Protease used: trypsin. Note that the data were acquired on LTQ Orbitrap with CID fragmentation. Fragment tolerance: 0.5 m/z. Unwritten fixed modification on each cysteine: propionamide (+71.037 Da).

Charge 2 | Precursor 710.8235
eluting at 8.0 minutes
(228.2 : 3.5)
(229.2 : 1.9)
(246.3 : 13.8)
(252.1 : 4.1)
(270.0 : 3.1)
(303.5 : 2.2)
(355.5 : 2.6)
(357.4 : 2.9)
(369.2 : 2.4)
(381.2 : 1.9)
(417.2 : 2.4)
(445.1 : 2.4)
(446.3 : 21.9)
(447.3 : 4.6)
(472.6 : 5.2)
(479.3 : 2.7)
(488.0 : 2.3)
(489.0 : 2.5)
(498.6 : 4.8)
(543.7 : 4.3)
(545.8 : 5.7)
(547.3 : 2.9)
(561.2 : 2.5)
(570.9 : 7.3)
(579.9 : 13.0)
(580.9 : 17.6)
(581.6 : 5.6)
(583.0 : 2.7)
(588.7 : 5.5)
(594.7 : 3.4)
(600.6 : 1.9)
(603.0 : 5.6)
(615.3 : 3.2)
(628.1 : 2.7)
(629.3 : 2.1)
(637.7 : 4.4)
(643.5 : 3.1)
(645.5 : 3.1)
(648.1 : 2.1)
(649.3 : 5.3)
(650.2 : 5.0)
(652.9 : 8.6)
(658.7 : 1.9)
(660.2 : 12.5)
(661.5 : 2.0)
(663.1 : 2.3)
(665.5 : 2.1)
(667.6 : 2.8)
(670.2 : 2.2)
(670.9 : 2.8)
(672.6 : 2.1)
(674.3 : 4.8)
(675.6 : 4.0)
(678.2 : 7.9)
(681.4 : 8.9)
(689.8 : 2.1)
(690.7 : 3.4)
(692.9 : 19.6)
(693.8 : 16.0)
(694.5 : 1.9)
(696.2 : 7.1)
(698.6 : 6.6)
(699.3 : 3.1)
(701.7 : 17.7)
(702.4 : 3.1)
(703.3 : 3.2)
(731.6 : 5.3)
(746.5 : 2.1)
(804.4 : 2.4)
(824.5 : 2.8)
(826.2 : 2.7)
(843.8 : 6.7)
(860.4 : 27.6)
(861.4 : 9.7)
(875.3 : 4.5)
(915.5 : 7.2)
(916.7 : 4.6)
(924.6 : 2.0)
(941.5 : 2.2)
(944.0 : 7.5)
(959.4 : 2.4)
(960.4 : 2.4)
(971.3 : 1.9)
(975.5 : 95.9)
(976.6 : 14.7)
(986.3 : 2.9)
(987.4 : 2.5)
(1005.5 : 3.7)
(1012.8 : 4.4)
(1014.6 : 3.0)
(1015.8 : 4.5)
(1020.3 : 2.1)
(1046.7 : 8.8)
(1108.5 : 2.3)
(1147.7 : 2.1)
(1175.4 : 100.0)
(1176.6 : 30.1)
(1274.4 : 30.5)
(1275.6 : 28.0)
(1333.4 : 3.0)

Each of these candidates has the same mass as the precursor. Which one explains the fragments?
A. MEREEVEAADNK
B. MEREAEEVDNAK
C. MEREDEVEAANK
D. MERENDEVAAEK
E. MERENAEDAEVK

E, peptide MERENAEDAEVK.

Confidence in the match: 99%
Fragment annotation: y2 at 246.3 | b3 at 417.2 | y4 at 446.3 | y4 isotope at 447.3 | y10^2 at 580.9 | b5 at 660.2 | precursor-18^2 at 701.7 | b7 at 860.4 | b7 isotope at 861.4 | b8 at 975.5 | b8 isotope at 976.6 | b9 at 1046.7 | b10 at 1175.4 | b10 isotope at 1176.6 | b11 at 1274.4